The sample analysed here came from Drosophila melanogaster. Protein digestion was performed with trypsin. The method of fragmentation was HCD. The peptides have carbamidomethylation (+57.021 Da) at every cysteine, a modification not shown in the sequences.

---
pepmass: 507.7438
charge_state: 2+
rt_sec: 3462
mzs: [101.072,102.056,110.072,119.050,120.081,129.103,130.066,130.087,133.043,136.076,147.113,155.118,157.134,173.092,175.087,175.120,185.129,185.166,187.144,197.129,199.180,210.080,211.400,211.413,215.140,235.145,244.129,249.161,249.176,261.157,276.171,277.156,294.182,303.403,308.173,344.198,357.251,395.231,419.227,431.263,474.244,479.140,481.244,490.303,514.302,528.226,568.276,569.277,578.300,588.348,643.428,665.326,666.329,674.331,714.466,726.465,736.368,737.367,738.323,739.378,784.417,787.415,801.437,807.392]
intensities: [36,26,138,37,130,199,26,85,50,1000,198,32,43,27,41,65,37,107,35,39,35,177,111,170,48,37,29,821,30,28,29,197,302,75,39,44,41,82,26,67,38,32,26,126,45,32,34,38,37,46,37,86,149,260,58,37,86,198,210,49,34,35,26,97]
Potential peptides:
- YICM[Oxidation]GNLK, fairly high, 95%
Chemical formula: C43H71N11O13S2
Theoretical neutral mass: 1013.4674 Da
Explained intensity: 49%
Bonds covered: 4 of 7
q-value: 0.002
From protein: Succinate-semialdehyde dehydrogenase (Ssadh, Q9VBP6)
Residues whose order the peaks leave open: Y1-I2, G5-L7
Annotation: {"y(1)-H2O": 129.103, "y(1)-NH3": 130.087, "imm C(cam)": 133.043, "imm Y": 136.076, "y(1)": 147.113, "a(2)": 249.161, "b(2)": 277.156, "y(4)": 431.263, "internal CM[Oxidation]GN": 479.140, "y(5)-CH4SO": 514.302, "y(5)": 578.300, "y(6)-CH4SO": 674.331, "y(6)": 738.323, "y(7)-CH4SO": 787.415}
Further peaks fit a co-eluting peptide: YIAPSGNYK [z=2] - y(4) 481.244, y(5) 568.276, y(6) 665.326, y(7) 736.368